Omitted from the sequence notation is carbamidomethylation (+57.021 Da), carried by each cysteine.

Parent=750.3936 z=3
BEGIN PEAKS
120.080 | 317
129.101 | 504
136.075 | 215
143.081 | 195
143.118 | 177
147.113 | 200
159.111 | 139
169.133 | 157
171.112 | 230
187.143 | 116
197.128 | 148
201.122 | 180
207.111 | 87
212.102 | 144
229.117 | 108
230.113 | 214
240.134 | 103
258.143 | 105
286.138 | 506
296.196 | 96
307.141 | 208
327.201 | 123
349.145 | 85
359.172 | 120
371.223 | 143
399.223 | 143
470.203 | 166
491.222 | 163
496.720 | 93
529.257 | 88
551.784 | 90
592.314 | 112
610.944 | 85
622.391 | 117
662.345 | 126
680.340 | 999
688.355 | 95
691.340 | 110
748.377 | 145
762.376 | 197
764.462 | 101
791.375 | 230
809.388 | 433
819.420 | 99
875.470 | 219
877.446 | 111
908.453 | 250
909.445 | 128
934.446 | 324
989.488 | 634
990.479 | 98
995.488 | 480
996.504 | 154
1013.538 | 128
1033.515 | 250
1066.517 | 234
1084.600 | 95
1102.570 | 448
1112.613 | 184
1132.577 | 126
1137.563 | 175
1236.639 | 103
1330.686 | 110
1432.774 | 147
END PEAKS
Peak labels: y1 +K = 147.113, y2 +C = 307.141, y3 +Y = 470.203, y5 +PL = 680.340, y6 +E = 809.388, y7 +V = 908.453, y8 +S = 995.488, y9 +A = 1066.517, y10 +A = 1137.563, y11 +V = 1236.639, y13 +PV = 1432.774, b2 +AA = 143.081, b3 +S = 230.113, b5 +FN = 491.222, b10 = 1013.538, b11 +V = 1112.613, y1-H2O = 129.101, y6-H2O = 791.375, b3-H2O = 212.102, b4-H2O = 359.172, b10-NH3 = 996.504, b14-H2O++ = 662.345, internal-VA-CO = 143.118, internal-PV-CO = 169.133, internal-VA = 171.112, internal-PV = 197.128, internal-VE-CO = 201.122, internal-VE = 229.117, internal-ASV-H2O = 240.134, internal-ASV = 258.143, internal-PVV = 296.196, internal-PTK = 327.201, internal-PTKPVV = 622.391, imm. F = 120.080, imm. Y = 136.075
Call: AASFNPTKPVVAASVEPLYCK [0.99]
PTMs: only the fixed ones
Formula: C102H161N25O30S
Intensity explained: 61%
Backbone bonds with an ion: 14 of 20
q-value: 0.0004
Protein: C2H2-type domain-containing protein (znf-622, Q18037)
Precursor neutral mass: 2248.159 Da
Order not shown by the fragments: F4-N5, P6-K8, P9-V10, P17-L18

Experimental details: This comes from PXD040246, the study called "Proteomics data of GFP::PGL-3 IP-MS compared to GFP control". In terms of species, the sample is from Caenorhabditis elegans. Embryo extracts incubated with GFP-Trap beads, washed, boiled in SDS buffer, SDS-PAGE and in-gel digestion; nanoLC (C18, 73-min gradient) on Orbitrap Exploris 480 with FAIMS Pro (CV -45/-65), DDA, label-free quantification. Protease: trypsin. Instrument: Orbitrap Exploris 480, HCD.